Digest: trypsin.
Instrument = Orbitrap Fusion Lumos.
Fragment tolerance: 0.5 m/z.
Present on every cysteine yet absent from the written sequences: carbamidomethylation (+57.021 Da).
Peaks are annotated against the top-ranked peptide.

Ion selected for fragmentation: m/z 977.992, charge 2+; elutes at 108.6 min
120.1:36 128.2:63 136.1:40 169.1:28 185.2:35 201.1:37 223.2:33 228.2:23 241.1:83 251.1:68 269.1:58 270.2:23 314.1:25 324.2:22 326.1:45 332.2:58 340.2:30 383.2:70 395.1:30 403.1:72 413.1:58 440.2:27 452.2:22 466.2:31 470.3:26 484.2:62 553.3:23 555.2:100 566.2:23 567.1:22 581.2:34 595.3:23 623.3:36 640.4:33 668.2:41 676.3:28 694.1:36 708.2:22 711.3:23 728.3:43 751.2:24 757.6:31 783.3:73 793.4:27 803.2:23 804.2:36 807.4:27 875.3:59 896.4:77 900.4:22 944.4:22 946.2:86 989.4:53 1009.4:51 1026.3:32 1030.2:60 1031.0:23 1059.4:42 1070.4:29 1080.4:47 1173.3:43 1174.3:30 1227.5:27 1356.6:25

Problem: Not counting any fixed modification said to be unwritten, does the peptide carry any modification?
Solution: Yes, the peptide has acetylation on the N-terminus and oxidation on M7.

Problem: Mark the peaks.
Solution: 326.1 = y3, 413.1 = y4, 484.2 = y5, 555.2 = y6, 668.2 = y7, 783.3 = y8, 896.4 = y9, 1009.4 = y10, 1080.4 = y11, 1227.5 = y12, 1356.6 = y13, 900.4 = y17 2+, 269.1 = b2, 383.2 = b3, 470.3 = b4, 728.3 = b6, 875.3 = b7, 946.2 = b8, 1059.4 = b9, 395.1 = y4-H2O, 251.1 = b2-H2O, 452.2 = b4-H2O, 581.2 = b5-H2O, 711.3 = b6-NH3, 241.1 = a2

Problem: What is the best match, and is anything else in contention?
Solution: (ac)-LLNSEEM(ox)ALLDIAASHVA
Reliability: 0.85
Not ruled out: something unlisted (0.15)

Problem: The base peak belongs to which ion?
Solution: The peak at m/z 555.2 is assigned to y6, which represents the last 6 residues (AASHVA), charge 1+.